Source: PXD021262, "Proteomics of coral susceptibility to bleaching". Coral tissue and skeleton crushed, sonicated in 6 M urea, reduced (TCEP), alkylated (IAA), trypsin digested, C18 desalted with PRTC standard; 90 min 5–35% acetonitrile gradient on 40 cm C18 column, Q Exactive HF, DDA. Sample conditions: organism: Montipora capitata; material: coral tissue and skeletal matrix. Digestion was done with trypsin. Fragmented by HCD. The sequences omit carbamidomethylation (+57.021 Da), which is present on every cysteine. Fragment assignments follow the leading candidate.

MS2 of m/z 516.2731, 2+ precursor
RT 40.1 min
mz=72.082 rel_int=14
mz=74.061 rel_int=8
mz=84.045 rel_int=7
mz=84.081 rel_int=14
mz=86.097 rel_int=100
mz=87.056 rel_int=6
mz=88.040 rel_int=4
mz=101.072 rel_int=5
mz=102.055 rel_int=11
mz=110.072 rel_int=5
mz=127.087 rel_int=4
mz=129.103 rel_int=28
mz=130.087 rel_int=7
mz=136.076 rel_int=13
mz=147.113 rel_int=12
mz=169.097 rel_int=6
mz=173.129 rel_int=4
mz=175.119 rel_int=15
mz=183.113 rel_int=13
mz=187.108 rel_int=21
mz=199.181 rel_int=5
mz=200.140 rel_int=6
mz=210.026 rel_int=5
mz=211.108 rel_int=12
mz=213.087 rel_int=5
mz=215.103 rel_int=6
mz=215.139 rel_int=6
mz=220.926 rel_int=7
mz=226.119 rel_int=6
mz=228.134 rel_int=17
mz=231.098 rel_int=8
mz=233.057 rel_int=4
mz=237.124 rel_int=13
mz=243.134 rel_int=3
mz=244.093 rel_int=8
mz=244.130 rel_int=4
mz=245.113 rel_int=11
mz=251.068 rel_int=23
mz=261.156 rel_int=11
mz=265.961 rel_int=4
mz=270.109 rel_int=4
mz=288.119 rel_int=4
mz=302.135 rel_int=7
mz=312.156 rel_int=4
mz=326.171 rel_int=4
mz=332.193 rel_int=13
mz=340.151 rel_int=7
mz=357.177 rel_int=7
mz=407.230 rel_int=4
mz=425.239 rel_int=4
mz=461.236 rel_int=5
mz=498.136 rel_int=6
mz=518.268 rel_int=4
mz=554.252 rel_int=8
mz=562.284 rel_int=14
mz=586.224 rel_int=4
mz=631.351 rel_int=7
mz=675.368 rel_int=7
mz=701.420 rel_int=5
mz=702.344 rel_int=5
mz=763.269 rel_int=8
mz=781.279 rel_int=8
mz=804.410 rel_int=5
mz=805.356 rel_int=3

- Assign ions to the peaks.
  147.113 is y1, 261.156 is y2, 332.193 is y3, 461.236 is y4, 562.284 is y5, 675.368 is y6, 804.410 is y7, 228.134 is b2, 357.177 is b3, 129.103 is y1-H2O, 130.087 is y1-NH3, 244.130 is y2-NH3, 211.108 is b2-NH3, 340.151 is b3-NH3, 200.140 is a2, 302.135 is int. TEA, 74.061 is imm. T, 84.045 is imm. E-H2O, 84.081 is imm. K-NH3, 86.097 is imm. L/I, 87.056 is imm. N, 102.055 is imm. E

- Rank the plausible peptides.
  LNELTEANK
Estimated confidence: 99%